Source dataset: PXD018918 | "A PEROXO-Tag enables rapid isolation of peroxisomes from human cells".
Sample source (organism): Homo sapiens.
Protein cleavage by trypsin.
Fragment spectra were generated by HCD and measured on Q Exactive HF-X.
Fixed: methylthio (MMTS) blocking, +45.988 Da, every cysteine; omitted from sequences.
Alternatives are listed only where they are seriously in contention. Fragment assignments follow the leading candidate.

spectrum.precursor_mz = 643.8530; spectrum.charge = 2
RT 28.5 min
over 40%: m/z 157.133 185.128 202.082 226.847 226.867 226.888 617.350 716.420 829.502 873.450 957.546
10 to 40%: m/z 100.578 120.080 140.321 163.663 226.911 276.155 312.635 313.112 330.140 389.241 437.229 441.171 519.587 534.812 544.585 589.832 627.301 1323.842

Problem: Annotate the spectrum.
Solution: [(202.082, "b(2)"), (276.155, "y(2)"), (313.112, "b(3)-NH3"), (330.140, "b(3)"), (389.241, "y(3)"), (441.171, "b(4)-NH3"), (617.350, "y(5)"), (716.420, "y(6)"), (829.502, "y(7)")]

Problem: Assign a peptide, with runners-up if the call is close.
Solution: SNQQLVDIIEK
Est. probability: 0.99

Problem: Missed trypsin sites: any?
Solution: There are none.

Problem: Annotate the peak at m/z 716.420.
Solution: The peak at m/z 716.420 is y(6): the last 6 residues (VDIIEK), charge 1+.

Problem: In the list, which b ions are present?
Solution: b2 and b3.